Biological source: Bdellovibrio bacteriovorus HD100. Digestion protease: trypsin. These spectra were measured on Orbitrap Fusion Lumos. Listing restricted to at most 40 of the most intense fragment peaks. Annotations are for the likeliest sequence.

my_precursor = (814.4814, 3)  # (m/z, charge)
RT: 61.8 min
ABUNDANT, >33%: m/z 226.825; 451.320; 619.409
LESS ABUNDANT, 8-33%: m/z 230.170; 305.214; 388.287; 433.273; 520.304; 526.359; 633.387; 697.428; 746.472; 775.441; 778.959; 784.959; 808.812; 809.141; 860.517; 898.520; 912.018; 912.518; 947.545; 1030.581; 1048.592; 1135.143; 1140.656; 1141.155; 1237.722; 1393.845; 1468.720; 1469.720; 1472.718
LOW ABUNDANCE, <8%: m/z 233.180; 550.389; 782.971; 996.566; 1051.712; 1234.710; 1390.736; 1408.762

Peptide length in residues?
A total of 14 residues.

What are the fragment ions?
mz,ion
451.32,y1 +K(+304.21)
619.41,y3 +PA
1051.71,y4 +K(+304.21)
526.36,y4 2+
1393.85,y7 +PNM
697.43,y7 2+
433.27,b1 +(+304.21)-Q
520.30,b2 +S
633.39,b3 +L
746.47,b4 +L
860.52,b5 +N
947.55,b6 +S
1048.59,b7 +T
1390.74,b10 +PNM
912.02,b11 2+ +K(+304.21)
996.57,y13-NH3 2+
1030.58,b7-H2O
808.81,prec-NH3 3+
775.44,internal PNMK(+304.21)
305.21,tag ion
809.14,prec-NH3 3+ isotope
912.52,b11 2+ isotope

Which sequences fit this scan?
(+304.21)-QSLLNSTPNMK(+304.21)PAK(+304.21)
Conf.: 99%

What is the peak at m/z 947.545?
The signal at m/z 947.545 is annotated b6: the first 6 residues (QSLLNS), charge 1+.